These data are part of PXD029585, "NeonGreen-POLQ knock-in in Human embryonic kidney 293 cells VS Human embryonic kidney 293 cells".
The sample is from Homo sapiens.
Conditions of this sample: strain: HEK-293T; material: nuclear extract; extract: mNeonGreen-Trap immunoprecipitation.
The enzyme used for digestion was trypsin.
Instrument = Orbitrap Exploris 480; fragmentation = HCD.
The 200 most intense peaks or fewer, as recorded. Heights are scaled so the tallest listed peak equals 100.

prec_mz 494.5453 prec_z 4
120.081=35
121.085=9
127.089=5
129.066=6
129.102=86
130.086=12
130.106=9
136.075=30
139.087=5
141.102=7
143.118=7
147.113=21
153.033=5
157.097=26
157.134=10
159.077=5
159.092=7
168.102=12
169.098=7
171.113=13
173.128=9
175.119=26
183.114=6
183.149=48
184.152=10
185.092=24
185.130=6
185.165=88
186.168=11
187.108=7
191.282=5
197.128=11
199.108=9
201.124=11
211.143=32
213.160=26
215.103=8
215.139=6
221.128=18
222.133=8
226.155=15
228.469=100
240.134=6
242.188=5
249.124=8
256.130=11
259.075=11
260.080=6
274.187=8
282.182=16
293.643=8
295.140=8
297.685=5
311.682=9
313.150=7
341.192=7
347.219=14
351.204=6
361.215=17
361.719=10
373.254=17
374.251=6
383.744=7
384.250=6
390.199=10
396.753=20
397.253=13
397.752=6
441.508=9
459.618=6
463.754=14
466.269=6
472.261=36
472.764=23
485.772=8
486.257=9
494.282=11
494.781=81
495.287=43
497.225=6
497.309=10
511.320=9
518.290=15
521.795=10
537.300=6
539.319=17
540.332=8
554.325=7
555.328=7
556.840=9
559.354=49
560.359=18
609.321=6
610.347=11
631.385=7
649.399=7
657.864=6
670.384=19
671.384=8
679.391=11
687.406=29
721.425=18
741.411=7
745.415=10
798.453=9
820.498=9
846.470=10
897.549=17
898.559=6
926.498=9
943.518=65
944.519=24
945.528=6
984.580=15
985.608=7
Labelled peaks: y1 at 147.113; y3 at 390.199; y4 at 518.290; y5 at 631.385; y6 at 745.415; y7 at 846.470; y8 at 943.518; y8^2 at 472.261; y9^2 at 521.795; y13^2 at 741.411; y16^4 at 441.508; b2 at 213.160; b17^3 at 610.347; y1-H2O at 129.102; y1-NH3 at 130.086; y8-NH3 at 926.498; y8-NH3^2 at 463.754; b11-NH3^2 at 556.840; a2 at 185.165; int PLA at 282.182; int PTN-H2O at 295.140; int PTN at 313.150; int PKDVV at 539.319; int PTNLK at 554.325; y1-H2O iso1 at 130.106; a2 iso1 at 186.168; y8^2 iso1 at 472.764; y8 iso1 at 944.519; y8 iso2 at 945.528
Top hit: VIPLAPKDVVPTNLKNEK
Posterior probability: 0.99
Modifications: none | Elemental formula: C90H155N23O26 | Monoisotopic mass: 1974.1514 Da | Precursor error: +0.4 ppm | Cleavages seen: 10 of 17 | Protein's organism: Homo sapiens | Precursor neutral mass: 1974.152 Da | Order not fixed by the main ion series: V1-I2, P3-A5, P6-V9, N16-E17